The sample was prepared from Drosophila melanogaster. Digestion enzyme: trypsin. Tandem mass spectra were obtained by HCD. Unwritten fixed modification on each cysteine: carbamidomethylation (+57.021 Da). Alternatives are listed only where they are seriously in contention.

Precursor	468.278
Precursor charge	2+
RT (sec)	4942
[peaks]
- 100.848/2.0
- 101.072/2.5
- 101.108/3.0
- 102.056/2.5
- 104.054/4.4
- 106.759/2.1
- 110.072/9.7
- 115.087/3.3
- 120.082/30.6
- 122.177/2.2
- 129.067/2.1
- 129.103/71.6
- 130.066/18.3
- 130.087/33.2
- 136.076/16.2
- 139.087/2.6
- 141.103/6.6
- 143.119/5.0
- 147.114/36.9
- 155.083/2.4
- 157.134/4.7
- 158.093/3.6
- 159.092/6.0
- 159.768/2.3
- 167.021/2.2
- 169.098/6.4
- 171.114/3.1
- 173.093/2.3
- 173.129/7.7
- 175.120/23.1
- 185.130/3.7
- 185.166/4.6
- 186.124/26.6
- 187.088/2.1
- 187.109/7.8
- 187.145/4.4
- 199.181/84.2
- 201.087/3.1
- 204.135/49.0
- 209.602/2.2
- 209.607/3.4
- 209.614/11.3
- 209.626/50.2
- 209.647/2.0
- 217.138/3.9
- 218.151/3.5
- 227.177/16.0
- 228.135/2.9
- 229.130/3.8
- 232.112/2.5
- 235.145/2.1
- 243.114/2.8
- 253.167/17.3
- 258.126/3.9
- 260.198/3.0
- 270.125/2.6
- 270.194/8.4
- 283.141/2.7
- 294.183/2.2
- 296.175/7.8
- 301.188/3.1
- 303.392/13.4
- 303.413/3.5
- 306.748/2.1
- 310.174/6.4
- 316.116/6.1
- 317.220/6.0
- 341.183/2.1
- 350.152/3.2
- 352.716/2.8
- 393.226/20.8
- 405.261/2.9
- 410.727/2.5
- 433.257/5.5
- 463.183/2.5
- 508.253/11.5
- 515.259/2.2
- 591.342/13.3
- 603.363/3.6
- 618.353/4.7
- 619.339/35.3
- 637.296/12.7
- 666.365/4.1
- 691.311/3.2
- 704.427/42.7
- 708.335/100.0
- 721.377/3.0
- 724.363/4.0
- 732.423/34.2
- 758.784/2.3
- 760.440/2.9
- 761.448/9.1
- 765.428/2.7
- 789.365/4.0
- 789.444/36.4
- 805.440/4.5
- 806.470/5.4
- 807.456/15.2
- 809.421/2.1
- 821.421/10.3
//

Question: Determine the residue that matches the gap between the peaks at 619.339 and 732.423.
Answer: A gap of 113.084 fits leucine or isoleucine (L/I), residue mass 113.084.

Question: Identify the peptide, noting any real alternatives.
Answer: IRYWLGK [0.98]

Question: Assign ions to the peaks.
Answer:
y1-H2O 129.103
y2 204.135
a5 704.427
y1 147.114
b6 789.444
b4 619.339
b5 732.423
y1-NH3 130.087
y2-H2O 186.124
b2-NH3 253.167
Imm-Y 136.076
a4 591.342
a6 761.448
b2 270.194
y2-NH3 187.109
b4 2+ 310.174
y3 317.220
Imm-W 159.092
b3 433.257
y6-NH3 805.440
y5 666.365
Imm-K 101.108
a3 405.261

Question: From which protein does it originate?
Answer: Small ribosomal subunit protein bS16m (mRpS16, Q9V6Y3), residues 74 to 80.